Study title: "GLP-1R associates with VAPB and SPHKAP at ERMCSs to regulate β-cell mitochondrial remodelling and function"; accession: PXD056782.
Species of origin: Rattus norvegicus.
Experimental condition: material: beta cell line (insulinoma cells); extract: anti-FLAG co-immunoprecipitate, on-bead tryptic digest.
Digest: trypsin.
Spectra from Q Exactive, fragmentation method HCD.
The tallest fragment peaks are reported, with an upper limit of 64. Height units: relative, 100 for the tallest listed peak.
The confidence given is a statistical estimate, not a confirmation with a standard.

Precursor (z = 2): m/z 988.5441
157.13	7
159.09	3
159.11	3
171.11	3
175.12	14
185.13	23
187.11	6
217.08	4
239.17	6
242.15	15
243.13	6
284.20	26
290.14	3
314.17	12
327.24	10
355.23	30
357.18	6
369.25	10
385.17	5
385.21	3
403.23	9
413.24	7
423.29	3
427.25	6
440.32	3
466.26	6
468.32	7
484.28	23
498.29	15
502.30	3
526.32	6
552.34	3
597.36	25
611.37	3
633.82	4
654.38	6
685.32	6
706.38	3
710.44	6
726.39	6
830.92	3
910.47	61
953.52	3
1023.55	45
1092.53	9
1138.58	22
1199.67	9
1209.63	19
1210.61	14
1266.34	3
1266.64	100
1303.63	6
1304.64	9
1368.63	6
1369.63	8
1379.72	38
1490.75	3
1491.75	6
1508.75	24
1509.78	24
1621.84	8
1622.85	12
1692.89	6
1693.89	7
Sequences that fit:
1) IAVALEIGADLPSSHVIDR (confidence 0.99)
Calculated mass: 1975.0738 Da | Intensity explained: 71% | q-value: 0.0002
Fragment annotation:
157.13	7 <a2>
159.09	3 <?>
159.11	3 <?>
171.11	3 <AV internal>
175.12	14 <y1>
185.13	23 <b2>
187.11	6 <?>
217.08	4 <?>
239.17	6 <?>
242.15	15 <AVA internal>
243.13	6 <LE internal>
284.20	26 <b3>
290.14	3 <y2>
314.17	12 <ALE internal>
327.24	10 <a4>
355.23	30 <b4>
357.18	6 <IGAD internal>
369.25	10 <?>
385.17	5 <?>
385.21	3 <LPSS internal>
403.23	9 <y3>
413.24	7 <VALE internal>
423.29	3 <?>
427.25	6 <ALEI internal>
440.32	3 <a5>
466.26	6 <?>
468.32	7 <b5>
484.28	23 <?>
498.29	15 <?>
502.30	3 <y4>
526.32	6 <?>
552.34	3 <?>
597.36	25 <b6>
611.37	3 <?>
633.82	4 <y12^2>
654.38	6 <?>
685.32	6 <?>
706.38	3 <?>
710.44	6 <b7>
726.39	6 <y6>
830.92	3 <?>
910.47	61 <y8>
953.52	3 <b10>
1023.55	45 <y9>
1092.53	9 <?>
1138.58	22 <y10>
1199.67	9 <?>
1209.63	19 <y11>
1210.61	14 <?>
1266.34	3 <?>
1266.64	100 <y12>
1303.63	6 <?>
1304.64	9 <?>
1368.63	6 <?>
1369.63	8 <?>
1379.72	38 <y13>
1490.75	3 <y14-H2O>
1491.75	6 <y14-NH3>
1508.75	24 <?>
1509.78	24 <?>
1621.84	8 <y15>
1622.85	12 <y15 iso1>
1692.89	6 <y16>
1693.89	7 <y16 iso1>